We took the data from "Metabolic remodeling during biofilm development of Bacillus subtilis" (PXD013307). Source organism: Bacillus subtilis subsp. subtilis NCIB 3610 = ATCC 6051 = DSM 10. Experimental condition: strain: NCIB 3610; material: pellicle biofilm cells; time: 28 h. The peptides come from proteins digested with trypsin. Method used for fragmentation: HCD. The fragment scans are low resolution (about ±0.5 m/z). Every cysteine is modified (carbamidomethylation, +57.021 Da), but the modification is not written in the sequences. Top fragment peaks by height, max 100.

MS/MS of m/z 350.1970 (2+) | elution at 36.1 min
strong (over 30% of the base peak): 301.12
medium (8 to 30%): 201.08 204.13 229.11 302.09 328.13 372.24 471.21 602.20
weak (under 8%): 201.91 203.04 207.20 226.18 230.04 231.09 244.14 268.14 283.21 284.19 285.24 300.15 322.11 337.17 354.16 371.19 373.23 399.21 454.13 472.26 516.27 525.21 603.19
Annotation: {"y2 +GK": 204.13, "y3 +P": 301.12, "y4 +A": 372.24, "y5 +V": 471.21, "y6 +M": 602.20, "b2 +PM": 229.11, "b3 +V": 328.13, "b4 +A": 399.21, "y3-H2O": 283.21, "y4-H2O": 354.16, "a2": 201.08, "y4 iso1": 373.23, "y5 iso1": 472.26, "y6 iso1": 603.19}
Leading candidate: PMVAPGK - 99%
Molecular formula: C31H54N8O8S; Share of listed intensity explained: 87%; Backbone bonds with an ion: 5 of 6; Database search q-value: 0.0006; Protein: Acetolactate synthase large subunit (ilvB, P37251); Species: Bacillus subtilis; Measured neutral mass: 698.379 Da; Cleavage: one end was not made by the enzyme